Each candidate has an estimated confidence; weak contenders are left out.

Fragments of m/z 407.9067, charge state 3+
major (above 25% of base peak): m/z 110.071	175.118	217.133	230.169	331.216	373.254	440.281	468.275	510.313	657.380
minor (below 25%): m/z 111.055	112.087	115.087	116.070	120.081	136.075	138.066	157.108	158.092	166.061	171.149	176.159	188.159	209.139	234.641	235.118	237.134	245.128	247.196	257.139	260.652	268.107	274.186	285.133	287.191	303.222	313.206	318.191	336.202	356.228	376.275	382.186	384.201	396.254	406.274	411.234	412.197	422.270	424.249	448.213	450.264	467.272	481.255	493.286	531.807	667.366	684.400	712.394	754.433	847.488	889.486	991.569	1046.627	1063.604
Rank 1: [TMT6plex]-THPFHVVR, almost certain
Modified residues: a TMT 6/10/11-plex tag on the N-terminus
Formula: C54[13C]4H89N16[15N]O12
Error: +0.1 ppm
Intensity explained: 83%
Bond coverage: 7 of 7
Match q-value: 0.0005
Protein: 60S ribosomal protein L10 (NEMVEDRAFT_v1g178746, A7RJH6)
Observed mass: 1220.698 Da
Peak annotations:
175.118 → y1
274.186 → y2
373.254 → y3
510.313 → y4
657.380 → y5
754.433 → y6
331.216 → b1
468.275 → b2
234.641 → b2++
712.394 → b4
157.108 → y1-H2O
158.092 → y1-NH3
356.228 → y3-NH3
493.286 → y4-NH3
450.264 → b2-H2O
303.222 → a1
440.281 → a2
684.400 → a4
209.139 → int(HV-CO)
217.133 → int(PF-CO)
235.118 → int(HP)
237.134 → int(HV)
245.128 → int(PF)
257.139 → int(FH-CO)
285.133 → int(FH)
336.202 → int(HVV)
382.186 → int(HPF)
384.201 → int(FHV)
481.255 → int(PFHV)
110.071 → imm H
112.087 → imm R-NH3
120.081 → imm F
230.169 → cleaved tag

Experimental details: This one is from Nematostella vectensis. Sample conditions: material: decellularized mesoglea (extracellular matrix). The enzyme used for digestion was trypsin. Spectra from Q Exactive.